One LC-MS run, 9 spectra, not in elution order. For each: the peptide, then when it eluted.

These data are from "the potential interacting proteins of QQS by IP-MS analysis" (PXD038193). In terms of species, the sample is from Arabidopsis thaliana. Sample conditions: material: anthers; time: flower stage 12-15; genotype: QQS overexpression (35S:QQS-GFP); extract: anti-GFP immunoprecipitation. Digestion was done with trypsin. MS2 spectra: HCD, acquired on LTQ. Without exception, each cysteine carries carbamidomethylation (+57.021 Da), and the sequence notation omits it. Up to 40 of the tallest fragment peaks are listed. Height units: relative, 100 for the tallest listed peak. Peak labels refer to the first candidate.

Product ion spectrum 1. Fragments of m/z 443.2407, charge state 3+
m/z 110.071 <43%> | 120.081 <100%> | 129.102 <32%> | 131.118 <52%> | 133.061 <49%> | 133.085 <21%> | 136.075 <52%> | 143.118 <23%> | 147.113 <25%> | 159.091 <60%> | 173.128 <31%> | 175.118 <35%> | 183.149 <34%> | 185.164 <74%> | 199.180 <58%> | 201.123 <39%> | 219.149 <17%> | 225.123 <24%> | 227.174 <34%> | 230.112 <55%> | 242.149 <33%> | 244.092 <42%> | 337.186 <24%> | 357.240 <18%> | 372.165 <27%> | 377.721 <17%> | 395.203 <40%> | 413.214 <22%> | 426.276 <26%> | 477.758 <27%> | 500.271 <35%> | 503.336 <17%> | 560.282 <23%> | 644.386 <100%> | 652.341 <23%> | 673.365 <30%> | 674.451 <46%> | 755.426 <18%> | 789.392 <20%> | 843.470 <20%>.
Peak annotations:
mz,ion
120.081,immonium F
110.071,immonium H
244.092,b2
395.203,y3-18
129.102,y1-18
673.365,y5
477.758,y8-17^2
147.113,y1
337.186,y5^2
560.282,y4
413.214,y3
843.470,y7
Rank 1: DQLQGILFHEK, confident, 99%
Eluted at 38.2 min

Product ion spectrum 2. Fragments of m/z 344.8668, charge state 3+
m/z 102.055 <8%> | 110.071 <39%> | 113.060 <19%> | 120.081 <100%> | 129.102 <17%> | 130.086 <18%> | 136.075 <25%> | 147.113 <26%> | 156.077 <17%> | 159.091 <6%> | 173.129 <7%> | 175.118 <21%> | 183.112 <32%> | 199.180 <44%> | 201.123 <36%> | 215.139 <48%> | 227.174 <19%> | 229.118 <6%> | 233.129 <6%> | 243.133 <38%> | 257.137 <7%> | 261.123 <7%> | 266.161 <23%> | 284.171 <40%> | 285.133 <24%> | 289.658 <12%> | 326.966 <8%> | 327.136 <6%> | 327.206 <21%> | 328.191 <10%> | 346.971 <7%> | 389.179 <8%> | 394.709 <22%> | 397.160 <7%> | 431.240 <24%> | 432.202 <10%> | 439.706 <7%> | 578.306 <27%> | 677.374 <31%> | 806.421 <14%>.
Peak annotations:
mz,ion
120.081,immonium F
215.139,internal-LE-28
199.180,a2
284.171,y2
110.071,immonium H
243.133,internal-LE
201.123,internal-EV-28
677.374,y5
578.306,y4
147.113,y1
431.240,y3
285.133,internal-FH
266.161,y2-18
394.709,y6-18^2
227.174,b2
130.086,y1-17
129.102,y1-18
806.421,y6
289.658,y4^2
432.202,internal-FFH
102.055,immonium E
257.137,internal-FH-28
229.118,internal-EV
Rank 1: LLEVFFHK, confident, 99%
Eluted at 41.8 min

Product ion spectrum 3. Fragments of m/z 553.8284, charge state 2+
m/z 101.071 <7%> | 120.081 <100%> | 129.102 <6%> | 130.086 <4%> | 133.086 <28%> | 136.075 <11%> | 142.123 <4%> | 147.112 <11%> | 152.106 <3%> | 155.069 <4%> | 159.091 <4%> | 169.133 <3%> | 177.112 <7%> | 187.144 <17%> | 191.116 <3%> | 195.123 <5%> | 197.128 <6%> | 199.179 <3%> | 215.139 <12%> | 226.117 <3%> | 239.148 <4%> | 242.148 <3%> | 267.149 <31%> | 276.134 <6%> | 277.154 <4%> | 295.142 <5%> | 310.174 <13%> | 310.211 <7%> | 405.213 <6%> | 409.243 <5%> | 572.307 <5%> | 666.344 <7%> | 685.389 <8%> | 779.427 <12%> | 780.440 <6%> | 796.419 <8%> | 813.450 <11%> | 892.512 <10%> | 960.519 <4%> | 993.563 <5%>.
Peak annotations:
mz,ion
187.144,a2
215.139,b2
779.427,y6
147.112,y1
136.075,immonium Y
892.512,y7
310.211,b3-18
666.344,y5
197.128,b2-18
129.102,y1-18
993.563,y8
130.086,y1-17
Rank 1: LTILNEYLK, confident, 98%
Likely co-fragmented peptide: FFQLYVYK (2+, m/z 554.30): b2 295.142, y2 310.174, y3 409.243, y4 572.307, y5 685.389, y6 813.450, y7 960.519
Eluted at 45.7 min

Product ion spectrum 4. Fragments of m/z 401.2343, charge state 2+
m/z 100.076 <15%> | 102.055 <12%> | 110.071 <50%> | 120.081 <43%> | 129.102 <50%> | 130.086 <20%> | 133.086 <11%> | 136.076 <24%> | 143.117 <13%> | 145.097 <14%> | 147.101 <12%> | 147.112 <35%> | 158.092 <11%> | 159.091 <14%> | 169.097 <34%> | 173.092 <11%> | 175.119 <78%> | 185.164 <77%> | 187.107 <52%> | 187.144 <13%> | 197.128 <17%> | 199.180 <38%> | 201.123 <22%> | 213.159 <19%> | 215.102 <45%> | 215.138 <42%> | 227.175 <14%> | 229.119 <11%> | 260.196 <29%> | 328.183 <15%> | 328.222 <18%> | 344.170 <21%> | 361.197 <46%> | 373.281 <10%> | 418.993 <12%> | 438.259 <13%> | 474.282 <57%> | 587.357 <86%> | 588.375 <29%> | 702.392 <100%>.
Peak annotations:
mz,ion
702.392,y6
587.357,y5
175.119,y1
474.282,y4
187.107,a2
215.102,b2
328.183,b3
158.092,y1-17
Rank 1: VDLNKGR, fairly confident, 90%
Eluted at 37.2 min

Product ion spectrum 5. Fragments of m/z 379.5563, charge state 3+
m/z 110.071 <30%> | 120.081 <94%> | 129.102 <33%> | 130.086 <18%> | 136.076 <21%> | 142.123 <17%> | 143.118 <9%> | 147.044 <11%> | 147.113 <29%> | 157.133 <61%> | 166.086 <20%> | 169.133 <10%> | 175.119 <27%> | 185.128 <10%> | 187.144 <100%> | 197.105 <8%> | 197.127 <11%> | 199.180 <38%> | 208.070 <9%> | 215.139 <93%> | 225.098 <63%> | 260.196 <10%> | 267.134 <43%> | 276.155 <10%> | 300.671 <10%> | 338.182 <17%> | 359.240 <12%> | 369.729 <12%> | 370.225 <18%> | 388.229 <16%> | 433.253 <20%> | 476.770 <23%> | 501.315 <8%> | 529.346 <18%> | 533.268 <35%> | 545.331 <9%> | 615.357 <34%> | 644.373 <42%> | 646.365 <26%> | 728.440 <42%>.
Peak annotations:
mz,ion
157.133,a2
728.440,y6
615.357,y5
110.071,immonium H
175.119,y1
476.770,y8^2
433.253,y7^2
338.182,internal-LSH
388.229,y3
185.128,b2
501.315,y4
Rank 1: ALSHINLNVR, confident, 99%
Eluted at 24.0 min

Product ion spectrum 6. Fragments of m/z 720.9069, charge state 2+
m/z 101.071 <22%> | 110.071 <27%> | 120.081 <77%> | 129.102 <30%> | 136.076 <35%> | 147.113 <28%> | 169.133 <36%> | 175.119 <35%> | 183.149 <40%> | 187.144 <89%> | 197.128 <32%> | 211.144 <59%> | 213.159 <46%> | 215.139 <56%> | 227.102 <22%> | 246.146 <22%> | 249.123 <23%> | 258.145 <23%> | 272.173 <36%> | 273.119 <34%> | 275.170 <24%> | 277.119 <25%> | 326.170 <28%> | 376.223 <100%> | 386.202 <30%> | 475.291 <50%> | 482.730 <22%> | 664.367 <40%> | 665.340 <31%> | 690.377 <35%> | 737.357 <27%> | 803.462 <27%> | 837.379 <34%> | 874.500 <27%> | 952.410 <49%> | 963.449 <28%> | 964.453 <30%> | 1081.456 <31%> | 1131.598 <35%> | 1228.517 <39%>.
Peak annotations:
mz,ion
211.144,b2
475.291,y4
664.367,y12^2
183.149,a2
690.377,y6
1131.598,y10
129.102,y1-18
326.170,internal-PVE
147.113,y1
803.462,y7
874.500,y8
275.170,y2
258.145,y2-17
101.071,immonium Q
Rank 1: LPVEQAITNTVQK, confident, 99%
Eluted at 31.4 min

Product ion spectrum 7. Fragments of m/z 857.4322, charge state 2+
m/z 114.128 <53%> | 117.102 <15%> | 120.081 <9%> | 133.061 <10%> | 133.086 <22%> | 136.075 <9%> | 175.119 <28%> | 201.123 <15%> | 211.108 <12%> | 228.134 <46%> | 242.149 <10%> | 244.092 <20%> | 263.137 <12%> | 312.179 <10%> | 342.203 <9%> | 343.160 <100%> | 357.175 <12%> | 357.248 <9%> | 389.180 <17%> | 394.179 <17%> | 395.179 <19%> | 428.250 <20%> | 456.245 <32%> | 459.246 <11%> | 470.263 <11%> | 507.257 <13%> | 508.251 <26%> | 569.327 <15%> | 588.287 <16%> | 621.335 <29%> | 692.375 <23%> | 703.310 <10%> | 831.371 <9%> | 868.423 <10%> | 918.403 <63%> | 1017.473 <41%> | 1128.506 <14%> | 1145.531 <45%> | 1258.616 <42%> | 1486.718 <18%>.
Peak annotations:
mz,ion
343.160,b3
918.403,y7
228.134,b2
1145.531,y9
1258.616,y10
1017.473,y8
456.245,b4
175.119,y1
244.092,internal-QD
428.250,a4
1486.718,y12
588.287,y4
569.327,b5
1128.506,y9-17
357.175,internal-QDI
211.108,b2-17
470.263,internal-QDIL
459.246,y3
312.179,y2
242.149,internal-LQ
703.310,y5
831.371,y6
342.203,internal-DIL
120.081,immonium F
Rank 1: VQDILQVSQDEFHR, confident, 99%
Eluted at 37.5 min

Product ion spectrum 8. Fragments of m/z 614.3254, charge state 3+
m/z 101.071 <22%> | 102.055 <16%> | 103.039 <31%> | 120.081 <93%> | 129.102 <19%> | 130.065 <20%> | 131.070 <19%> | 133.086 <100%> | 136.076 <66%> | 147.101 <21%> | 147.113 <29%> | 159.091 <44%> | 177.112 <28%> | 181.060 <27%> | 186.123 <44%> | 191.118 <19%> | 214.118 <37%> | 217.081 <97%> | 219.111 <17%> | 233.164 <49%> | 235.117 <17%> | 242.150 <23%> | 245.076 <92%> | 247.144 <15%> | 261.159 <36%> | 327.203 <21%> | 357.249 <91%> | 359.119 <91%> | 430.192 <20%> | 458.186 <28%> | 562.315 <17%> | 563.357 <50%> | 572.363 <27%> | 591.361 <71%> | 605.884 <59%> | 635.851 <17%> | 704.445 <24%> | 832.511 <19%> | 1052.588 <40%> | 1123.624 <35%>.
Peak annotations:
mz,ion
217.081,a2
120.081,immonium F
245.076,b2
359.119,b3
357.249,y3
591.361,y5
136.076,immonium Y
233.164,internal-LF-28
186.123,internal-NV-28
1052.588,y9
214.118,internal-NV
261.159,internal-LF
1123.624,y10
147.113,y1
458.186,b4
704.445,y6
242.150,internal-QL
101.071,immonium Q
327.203,internal-NVL
430.192,a4
129.102,y1-18
191.118,internal-FA-28
235.117,internal-PH
635.851,y11^2
219.111,internal-FA
562.315,y10^2
102.055,immonium E
Rank 1: DENVLFAGYQLPHPLK, confident, 99%
Eluted at 50.4 min

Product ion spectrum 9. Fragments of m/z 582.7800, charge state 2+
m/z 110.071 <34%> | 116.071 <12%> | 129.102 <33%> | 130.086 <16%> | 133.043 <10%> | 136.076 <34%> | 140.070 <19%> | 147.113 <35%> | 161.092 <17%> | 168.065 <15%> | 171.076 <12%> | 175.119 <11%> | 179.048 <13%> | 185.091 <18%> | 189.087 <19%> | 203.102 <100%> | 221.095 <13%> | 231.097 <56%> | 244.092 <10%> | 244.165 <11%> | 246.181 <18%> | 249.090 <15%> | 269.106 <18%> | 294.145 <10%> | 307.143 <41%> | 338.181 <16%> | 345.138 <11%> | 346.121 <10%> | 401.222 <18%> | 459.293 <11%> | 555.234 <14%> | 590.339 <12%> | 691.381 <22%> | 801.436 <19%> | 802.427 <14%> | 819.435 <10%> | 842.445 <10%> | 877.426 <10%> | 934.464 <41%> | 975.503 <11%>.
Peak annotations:
mz,ion
203.102,a2
231.097,b2
934.464,y8
147.113,y1
129.102,y1-18
691.381,y6
801.436,y7-18
246.181,y2
401.222,y7-18^2
130.086,y1-17
590.339,y5
459.293,y4
345.138,internal-DQT
244.092,internal-DQ
346.121,b3
819.435,y7
Rank 1: TEDQTMNVVK, confident, 99%
Eluted at 12.7 min